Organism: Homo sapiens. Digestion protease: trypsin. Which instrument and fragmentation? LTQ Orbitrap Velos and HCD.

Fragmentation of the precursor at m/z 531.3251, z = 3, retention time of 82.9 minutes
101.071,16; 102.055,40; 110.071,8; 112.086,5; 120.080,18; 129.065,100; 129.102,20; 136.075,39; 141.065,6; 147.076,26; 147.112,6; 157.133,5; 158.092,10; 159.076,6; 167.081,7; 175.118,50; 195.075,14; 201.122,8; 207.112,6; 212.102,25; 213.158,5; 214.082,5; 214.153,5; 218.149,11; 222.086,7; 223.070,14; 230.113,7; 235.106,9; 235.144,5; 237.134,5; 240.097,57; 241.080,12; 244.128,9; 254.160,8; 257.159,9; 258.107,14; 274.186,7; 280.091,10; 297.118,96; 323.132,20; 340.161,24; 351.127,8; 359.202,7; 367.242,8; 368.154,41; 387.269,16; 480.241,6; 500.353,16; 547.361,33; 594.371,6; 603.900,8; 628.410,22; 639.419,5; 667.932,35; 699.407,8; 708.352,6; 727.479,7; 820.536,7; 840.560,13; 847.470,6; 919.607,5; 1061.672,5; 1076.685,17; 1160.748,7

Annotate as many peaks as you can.
y1 +R = 175.12, y2 +V = 274.19, y3 +L = 387.27, y4 +L = 500.35, y5 +Q = 628.41, y6 +V = 727.48, y7 +L = 840.56, y9++ +PR = 547.36, y10++ +I = 603.90, y11++ +A = 639.42, y12++ +G = 667.93, b2 +EQ = 258.11, y1-NH3 = 158.09, y2-NH3 = 257.16, y9-NH3 = 1076.69, b2-H2O = 240.10, b2-NH3 = 241.08, b3-H2O = 297.12, b4-H2O = 368.15, b8-H2O = 847.47, a1 = 102.06, a2 = 230.11, int(GA) = 129.07, int(LV) = 213.16, int(PR) = 254.16, int(IPR) = 367.24, int(PRLVQ) = 594.37, immonium Q = 101.07, immonium R-NH3 = 112.09

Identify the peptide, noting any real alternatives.
EQGAIPRLVQLLVR, very strong, 99%

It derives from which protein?
Catenin beta-1 (CTNNB1, P35222), residues 529 to 542.

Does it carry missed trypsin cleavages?
Yes; the enzyme missed 1, after R7.

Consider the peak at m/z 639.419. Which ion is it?
At m/z 639.419: y11++, corresponding to the last 11 residues (AIPRLVQLLVR), charge 2+.